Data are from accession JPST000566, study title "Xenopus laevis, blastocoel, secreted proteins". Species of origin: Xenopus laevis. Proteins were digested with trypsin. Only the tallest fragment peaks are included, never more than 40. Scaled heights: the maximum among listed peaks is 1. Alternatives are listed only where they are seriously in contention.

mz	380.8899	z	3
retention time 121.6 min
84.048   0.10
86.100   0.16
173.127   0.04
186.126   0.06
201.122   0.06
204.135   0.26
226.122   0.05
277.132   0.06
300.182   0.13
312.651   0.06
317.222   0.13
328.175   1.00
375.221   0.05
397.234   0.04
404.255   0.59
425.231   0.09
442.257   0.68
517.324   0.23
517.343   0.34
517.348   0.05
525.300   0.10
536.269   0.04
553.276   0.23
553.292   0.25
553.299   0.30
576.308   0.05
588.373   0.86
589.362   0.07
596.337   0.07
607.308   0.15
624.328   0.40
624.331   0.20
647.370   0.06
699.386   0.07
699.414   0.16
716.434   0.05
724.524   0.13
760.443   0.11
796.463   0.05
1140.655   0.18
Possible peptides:
1. RGGGPQAISIGK, probability 0.99
Modified residues: none
Calculated monoisotopic mass: 1139.6411 Da
Bond coverage: 7 of 11
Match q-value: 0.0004
Stretches of unproven order: R1-G4, G11-K12
Peak annotations: Q-NH3 immonium = 84.048, L/I immonium = 86.100, int. IS-CO = 173.127, y2-H2O = 186.126, int. IS = 201.122, y2 = 204.135, int. PQ = 226.122, a4 = 300.182, y3 = 317.222, b4 = 328.175, p-NH3^3+ = 375.221, a5 = 397.234, y4 = 404.255, b5 = 425.231, y5 = 517.343, a6 = 525.300, b6-NH3 = 536.269, b6 = 553.292, y6 = 588.373, a7 = 596.337, b7-NH3 = 607.308, b7 = 624.328, y7-NH3 = 699.414, y7 = 716.434, y8-NH3 = 796.463, p = 1140.655